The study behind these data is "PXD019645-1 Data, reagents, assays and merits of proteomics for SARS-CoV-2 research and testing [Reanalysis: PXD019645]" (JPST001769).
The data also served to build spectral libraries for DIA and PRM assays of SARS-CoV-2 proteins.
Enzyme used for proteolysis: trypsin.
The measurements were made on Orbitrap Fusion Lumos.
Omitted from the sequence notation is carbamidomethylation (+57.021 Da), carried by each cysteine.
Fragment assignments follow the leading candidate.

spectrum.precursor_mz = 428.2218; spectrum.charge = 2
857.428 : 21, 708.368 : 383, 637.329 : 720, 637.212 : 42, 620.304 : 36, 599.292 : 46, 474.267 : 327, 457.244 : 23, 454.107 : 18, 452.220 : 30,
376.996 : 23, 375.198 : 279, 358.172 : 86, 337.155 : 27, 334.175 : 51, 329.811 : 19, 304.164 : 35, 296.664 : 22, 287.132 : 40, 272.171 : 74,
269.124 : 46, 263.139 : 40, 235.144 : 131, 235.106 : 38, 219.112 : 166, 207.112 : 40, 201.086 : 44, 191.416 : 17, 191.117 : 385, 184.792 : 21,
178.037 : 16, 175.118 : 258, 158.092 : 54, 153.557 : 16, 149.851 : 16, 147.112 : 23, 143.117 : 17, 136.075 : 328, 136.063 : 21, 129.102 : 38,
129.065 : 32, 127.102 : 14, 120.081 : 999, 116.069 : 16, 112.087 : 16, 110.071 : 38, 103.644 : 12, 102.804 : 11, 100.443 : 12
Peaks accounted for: imm. F at 120.081; y5 at 637.329; a2 at 191.117; y6 at 708.368; imm. Y at 136.075; y4 at 474.267; y3 at 375.198; y1 at 175.118; b2 at 219.112; int YV-CO at 235.144; y3-NH3 at 358.172; y1-NH3 at 158.092; int AYV at 334.175; int AE at 201.086; int AY-CO at 207.112; int YV at 263.139; y2-NH3 at 287.132; int AY at 235.106; y5-NH3 at 620.304; y2 at 304.164; y4-NH3 at 457.244; imm. R-NH3 at 112.087
Call: FAYVAER 99%
Precursor mass error: +0.5 ppm; Explained intensity: 87%